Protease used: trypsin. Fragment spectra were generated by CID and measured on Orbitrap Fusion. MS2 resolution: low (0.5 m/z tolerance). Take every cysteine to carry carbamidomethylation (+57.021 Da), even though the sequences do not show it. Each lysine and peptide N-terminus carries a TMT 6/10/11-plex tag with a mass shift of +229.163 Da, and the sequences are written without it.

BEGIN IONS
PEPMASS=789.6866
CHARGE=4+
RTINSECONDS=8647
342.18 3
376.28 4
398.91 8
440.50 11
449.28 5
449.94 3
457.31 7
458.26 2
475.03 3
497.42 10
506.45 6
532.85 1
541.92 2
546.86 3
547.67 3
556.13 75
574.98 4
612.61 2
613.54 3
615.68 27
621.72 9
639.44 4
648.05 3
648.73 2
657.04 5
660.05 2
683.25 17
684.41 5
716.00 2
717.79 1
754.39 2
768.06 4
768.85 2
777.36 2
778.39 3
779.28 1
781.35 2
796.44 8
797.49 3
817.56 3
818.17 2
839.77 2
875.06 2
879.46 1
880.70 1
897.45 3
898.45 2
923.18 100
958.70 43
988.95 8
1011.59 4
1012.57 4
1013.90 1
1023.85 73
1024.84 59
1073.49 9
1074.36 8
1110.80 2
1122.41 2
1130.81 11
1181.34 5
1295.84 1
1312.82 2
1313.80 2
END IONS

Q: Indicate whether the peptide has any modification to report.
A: No modification to report.

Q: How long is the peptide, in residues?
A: 26 amino acid residues.

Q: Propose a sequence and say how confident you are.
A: LNPELTNVMAPIVTDAVQIVHRPENR (confidence 99%)

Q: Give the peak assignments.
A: 457.31 (b2+), 458.26 (b2+ iso1), 497.42 (y4-H2O+ or b7-H2O++), 556.13 (b8++), 574.98 (y9++), 615.68 (y16+++), 621.72 (b9++), 683.25 (b4+), 684.41 (b4+ iso1), 768.06 (y13++), 778.39 (b5-H2O+), 779.28 (b5-H2O+ iso1), 796.44 (b5+), 797.49 (b5+ iso1), 817.56 (y14++), 897.45 (b6+), 1011.59 (b7+), 1023.85 (y18++), 1073.49 (y19++)

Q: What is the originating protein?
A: T-complex protein 1 subunit zeta 2 (PAPYR_10494, A0ABQ8U8P9), residues 147 to 172.

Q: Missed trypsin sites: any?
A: None.